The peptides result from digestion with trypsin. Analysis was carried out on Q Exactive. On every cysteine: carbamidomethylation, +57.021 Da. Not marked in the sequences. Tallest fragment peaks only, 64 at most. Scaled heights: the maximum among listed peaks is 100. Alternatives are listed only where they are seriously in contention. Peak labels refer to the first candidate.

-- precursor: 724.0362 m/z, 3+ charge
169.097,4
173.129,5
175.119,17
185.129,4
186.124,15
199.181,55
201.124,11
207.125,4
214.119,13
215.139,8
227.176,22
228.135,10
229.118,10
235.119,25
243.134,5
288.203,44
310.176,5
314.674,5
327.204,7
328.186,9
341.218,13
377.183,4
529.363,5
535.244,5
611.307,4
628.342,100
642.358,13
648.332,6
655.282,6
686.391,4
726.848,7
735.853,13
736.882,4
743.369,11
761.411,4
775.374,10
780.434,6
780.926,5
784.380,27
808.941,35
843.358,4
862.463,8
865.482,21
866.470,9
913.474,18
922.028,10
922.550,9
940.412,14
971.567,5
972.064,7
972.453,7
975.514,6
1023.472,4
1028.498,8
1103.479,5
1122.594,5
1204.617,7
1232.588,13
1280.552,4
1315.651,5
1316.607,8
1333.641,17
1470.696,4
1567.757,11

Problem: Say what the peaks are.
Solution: 175.119 -> y1 +R, 288.203 -> y2 +L, 628.342 -> y5 +PQD, 314.674 -> y5++, 743.369 -> y6 +D, 913.474 -> y8 +GI, 1028.498 -> y9 +D, 1232.588 -> y11 +GF, 1333.641 -> y12 +T, 1470.696 -> y13 +H, 735.853 -> y13++, 1567.757 -> y14 +P, 784.380 -> y14++, 227.176 -> b2 +IL, 341.218 -> b3 +N, 1316.607 -> y12-NH3, 726.848 -> y13-H2O++, 775.374 -> y14-H2O++, 199.181 -> a2, 186.124 -> int(NV-CO), 201.124 -> int(ID-CO), 207.125 -> int(PH-CO), 214.119 -> int(NV), 228.135 -> int(LN), 229.118 -> int(ID), 235.119 -> int(PH), 327.204 -> int(LNV), 377.183 -> int(NVY), 655.282 -> int(PHTGFD)

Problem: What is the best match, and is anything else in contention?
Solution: ILNVYPHTGFDGIDPQDLR
Confidence: 99%
Probably mixed in: LEGDGLTLIADSSR, 2+, precursor 723.87. Ions: 243.134 -> b2, 535.244 -> y5, 648.332 -> y6, 761.411 -> y7, 862.463 -> y8, 1204.617 -> y12